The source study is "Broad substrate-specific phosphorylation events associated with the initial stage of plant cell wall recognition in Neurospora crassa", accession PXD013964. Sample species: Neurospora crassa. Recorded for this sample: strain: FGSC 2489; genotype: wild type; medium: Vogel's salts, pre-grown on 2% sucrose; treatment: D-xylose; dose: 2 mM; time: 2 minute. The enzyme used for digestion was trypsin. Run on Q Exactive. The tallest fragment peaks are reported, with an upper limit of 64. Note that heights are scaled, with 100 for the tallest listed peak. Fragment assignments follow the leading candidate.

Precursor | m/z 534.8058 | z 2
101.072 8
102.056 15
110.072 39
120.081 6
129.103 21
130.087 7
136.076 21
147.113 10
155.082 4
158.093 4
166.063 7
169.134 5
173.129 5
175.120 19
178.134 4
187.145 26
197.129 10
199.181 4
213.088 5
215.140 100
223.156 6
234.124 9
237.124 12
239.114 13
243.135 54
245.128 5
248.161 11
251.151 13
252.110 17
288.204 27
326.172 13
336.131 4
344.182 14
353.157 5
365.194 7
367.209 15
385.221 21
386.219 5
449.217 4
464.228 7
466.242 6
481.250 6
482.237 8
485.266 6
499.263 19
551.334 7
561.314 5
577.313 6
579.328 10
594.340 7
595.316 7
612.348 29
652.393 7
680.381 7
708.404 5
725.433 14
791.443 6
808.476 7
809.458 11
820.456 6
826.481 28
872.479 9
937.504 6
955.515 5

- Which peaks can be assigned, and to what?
  147.113 y1
248.161 y2
385.221 y3
499.263 y4
612.348 y5
725.433 y6
826.481 y7
955.515 y8
243.135 b2
344.182 b3
129.103 y1-H2O
130.087 y1-NH3
367.209 y3-H2O
481.250 y4-H2O
482.237 y4-NH3
594.340 y5-H2O
595.316 y5-NH3
708.404 y6-NH3
808.476 y7-H2O
809.458 y7-NH3
937.504 y8-H2O
326.172 b3-H2O
215.140 a2
239.114 HT internal
252.110 NH internal
353.157 NHT internal
365.194 LNH internal
466.242 LNHT internal
102.056 imm(E)
110.072 imm(H)

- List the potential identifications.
  LETLLNHTK - confident

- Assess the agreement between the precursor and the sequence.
  A theoretical m/z of 534.8060 puts the error at -0.4 ppm.

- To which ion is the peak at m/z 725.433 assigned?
  The peak at m/z 725.433 comes from y6, that is, the last 6 residues (LLNHTK), charge 1+.

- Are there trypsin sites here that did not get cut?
  Count: 0.

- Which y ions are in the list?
  y1, y2, y3, y4, y5, y6, y7 and y8.